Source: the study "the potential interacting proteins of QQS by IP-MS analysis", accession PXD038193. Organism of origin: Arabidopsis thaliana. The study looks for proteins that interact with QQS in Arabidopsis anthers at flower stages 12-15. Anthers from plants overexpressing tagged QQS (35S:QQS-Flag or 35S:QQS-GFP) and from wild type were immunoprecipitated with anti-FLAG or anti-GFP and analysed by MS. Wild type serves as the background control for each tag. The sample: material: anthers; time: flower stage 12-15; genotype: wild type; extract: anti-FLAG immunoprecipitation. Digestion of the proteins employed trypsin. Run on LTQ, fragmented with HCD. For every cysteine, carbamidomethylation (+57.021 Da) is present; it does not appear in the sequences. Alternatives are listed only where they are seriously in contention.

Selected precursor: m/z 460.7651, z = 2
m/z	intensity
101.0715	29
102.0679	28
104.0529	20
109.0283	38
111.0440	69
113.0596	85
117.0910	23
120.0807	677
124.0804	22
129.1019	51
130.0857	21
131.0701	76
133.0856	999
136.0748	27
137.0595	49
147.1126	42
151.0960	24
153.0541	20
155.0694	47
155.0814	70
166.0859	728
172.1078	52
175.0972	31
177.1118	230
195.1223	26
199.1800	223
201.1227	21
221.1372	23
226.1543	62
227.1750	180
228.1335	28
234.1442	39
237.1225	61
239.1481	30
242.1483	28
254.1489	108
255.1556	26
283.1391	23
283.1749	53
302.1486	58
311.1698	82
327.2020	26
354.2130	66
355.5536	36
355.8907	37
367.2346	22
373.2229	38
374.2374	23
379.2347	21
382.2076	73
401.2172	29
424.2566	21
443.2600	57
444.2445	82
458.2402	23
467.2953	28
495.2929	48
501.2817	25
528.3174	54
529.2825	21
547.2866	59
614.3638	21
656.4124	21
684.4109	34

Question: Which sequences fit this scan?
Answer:
* LIFPGVGAF [98%]

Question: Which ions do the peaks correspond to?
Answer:
| m/z | ion |
|---|---|
| 120.0807 | F immonium |
| 166.0859 | y1 |
| 199.1800 | a2 |
| 227.1750 | b2 |
| 228.1335 | int VGA |
| 237.1225 | y2 |
| 254.1489 | int PGV |
| 302.1486 | int FPG |
| 311.1698 | int PGVG |
| 382.2076 | int PGVGA |
| 401.2172 | int FPGV |
| 528.3174 | b5 |
| 547.2866 | y6 |
| 656.4124 | a7 |
| 684.4109 | b7 |

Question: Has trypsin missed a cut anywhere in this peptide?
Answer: No.

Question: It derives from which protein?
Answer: Imidazole glycerol phosphate synthase hisHF, chloroplastic (HISN4, Q9SZ30), residues 103 to 111 (shared; other genes: 1).